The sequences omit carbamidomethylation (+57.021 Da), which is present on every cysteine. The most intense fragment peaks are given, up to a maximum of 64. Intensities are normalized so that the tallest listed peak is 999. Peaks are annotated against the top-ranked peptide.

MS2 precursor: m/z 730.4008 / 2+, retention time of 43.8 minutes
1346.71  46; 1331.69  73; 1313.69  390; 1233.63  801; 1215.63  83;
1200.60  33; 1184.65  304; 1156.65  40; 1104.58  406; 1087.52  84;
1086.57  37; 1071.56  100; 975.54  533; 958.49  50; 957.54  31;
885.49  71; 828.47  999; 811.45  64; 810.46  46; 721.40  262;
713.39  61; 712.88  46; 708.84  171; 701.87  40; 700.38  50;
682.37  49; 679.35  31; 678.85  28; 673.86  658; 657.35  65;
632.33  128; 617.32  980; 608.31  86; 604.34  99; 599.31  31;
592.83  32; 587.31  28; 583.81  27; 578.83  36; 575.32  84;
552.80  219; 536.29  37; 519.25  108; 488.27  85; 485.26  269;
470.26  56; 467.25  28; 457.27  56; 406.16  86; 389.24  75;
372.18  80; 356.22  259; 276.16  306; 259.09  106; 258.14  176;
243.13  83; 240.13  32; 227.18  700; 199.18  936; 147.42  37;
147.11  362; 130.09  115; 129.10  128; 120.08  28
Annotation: 147.11 [y1], 276.16 [y2], 389.24 [y3], 575.32 [y4], 828.47 [y6], 975.54 [y7], 488.27 [y7 2+], 1104.58 [y8], 552.80 [y8 2+], 1233.63 [y9], 617.32 [y9 2+], 1346.71 [y10], 673.86 [y10 2+], 227.18 [b2], 356.22 [b3], 485.26 [b4], 632.33 [b5], 1071.56 [b8], 536.29 [b8 2+], 1184.65 [b9], 592.83 [b9 2+], 1313.69 [b10], 657.35 [b10 2+], 129.10 [y1-H2O], 130.09 [y1-NH3], 258.14 [y2-H2O], 810.46 [y6-H2O], 957.54 [y7-H2O], 1086.57 [y8-H2O], 1215.63 [y9-H2O], 608.31 [y9-H2O 2+], 467.25 [b4-H2O], 199.18 [a2], 457.27 [a4], 604.34 [a5], 1156.65 [a9], 721.40 [p-H2O 2+], 243.13 [internal LE], 259.09 [internal EE], 372.18 [internal LEE], 406.16 [internal EEF], 519.25 [internal LEEF], 587.31 [internal FPRW], 682.37 [internal PRWLE], 120.08 [imm. F]
Match: LLEEFPRWLEK [confident, 99%]
Molecular formula: C70H106N16O18
Monoisotopic mass: 1458.7871 Da
Bonds covered: 9 of 10
Precursor neutral mass: 1458.787 Da
Order taken from the database: P6-R7

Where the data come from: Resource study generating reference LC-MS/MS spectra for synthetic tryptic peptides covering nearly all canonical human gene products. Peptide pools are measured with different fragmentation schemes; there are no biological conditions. Sample conditions: run type: standard. Fragmented using HCD. Source: synthetic peptides.